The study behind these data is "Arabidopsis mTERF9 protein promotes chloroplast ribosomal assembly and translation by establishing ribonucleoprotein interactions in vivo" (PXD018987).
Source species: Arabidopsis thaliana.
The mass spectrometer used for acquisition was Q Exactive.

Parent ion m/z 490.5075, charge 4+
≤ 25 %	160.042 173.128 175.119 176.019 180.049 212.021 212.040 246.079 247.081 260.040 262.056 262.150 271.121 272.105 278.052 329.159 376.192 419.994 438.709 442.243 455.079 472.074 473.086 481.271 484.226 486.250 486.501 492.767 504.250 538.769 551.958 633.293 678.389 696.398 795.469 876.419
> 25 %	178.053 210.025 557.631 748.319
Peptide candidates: {"C[Carbamidomethyl]KPRDIITVKDEQNSR": "firm, 99%"}
Modifications: carbamidomethylation on C1 | Chemical formula: C80H139N27O28S | Theoretical neutral mass: 1958.0004 Da | Matched intensity: 37% | Bonds covered: 11 of 15 | Protein's organism: Arabidopsis thaliana | Measured neutral mass: 1958.001 Da | Stretches of unproven order: C1-K2, P3-D5
What each peak is: y1+ +R = 175.119, y2+ +S = 262.150, y3+ +N = 376.192, y4+ +Q = 504.250, y5+ +E = 633.293, y6+ +D = 748.319, y7+ +K = 876.419, y7++ = 438.709, y9++ +TV = 538.769, y14+++ = 557.631, b5++ = 329.159, b7++ +II = 442.243, b8++ +T = 492.767, b2-H2O+ = 271.121, b2-NH3+ = 272.105, precursor-NH3++++ = 486.250, int(PRDIIT) = 696.398, precursor-NH3++++ isotope = 486.501